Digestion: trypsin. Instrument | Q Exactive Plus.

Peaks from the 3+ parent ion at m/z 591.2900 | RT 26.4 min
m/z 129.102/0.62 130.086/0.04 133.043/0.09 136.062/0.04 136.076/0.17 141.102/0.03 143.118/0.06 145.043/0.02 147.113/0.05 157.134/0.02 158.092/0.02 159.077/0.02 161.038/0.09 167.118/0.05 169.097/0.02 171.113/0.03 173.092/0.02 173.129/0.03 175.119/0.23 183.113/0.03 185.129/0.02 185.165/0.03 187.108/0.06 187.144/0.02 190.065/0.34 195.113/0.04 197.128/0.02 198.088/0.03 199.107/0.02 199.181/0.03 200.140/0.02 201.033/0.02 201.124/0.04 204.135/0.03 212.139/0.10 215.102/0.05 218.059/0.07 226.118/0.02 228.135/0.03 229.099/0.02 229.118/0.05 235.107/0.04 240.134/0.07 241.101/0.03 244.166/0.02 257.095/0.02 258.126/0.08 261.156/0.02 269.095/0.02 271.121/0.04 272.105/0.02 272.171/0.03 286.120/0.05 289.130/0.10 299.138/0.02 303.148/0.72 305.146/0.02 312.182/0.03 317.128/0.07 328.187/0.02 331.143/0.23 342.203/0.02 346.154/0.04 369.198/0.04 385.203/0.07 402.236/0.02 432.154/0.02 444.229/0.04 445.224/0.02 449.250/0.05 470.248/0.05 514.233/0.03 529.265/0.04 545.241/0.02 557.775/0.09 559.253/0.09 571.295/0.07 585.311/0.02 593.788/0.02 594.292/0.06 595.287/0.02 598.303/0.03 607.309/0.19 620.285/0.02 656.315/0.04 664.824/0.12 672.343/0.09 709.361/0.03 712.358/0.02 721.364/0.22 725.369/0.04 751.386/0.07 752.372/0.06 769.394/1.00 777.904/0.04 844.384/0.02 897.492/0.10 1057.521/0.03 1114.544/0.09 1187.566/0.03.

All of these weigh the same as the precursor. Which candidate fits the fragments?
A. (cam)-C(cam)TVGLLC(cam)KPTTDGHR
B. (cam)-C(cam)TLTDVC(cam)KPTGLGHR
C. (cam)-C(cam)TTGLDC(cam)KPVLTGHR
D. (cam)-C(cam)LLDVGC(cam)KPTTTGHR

D fits best.

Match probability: 0.90
Fragment matches: 769.394 (y7+); 303.148 (a2+); 190.065 (a1+); 175.119 (y1+); 331.143 (b2+); 721.364 (y13++); 607.309 (y11++); 664.824 (y12++); 897.492 (y8+); 557.775 (y10++); 1114.544 (y10+); 559.253 (b4+); 133.043 (immonium C(cam)); 672.343 (y6+); 317.128 (internal-VGC(cam)); 751.386 (y7-H2O+); 218.059 (b1+); 571.295 (y5+); 385.203 (y7++); 752.372 (y7-NH3+); 187.108 (internal-DV-CO); 449.250 (y8++); 229.118 (internal-LD); 215.102 (internal-DV); 470.248 (y4+); 777.904 (y14++); 369.198 (y3+); 529.265 (y9++); 444.229 (b3+); 201.124 (internal-LD-CO); 656.315 (y12-NH3++); 346.154 (internal-GC(cam)K); 1057.521 (y9+); 598.303 (y11-H2O++); 171.113 (internal-PT-CO); 158.092 (y1-NH3+); 342.203 (internal-LLD); 199.107 (internal-PT); 712.358 (y13-H2O++); 432.154 (internal-DVGC(cam)); 445.224 (internal-VGC(cam)K); 595.287 (internal-PTTTGH); 328.187 (internal-LDV); 159.077 (internal-TG)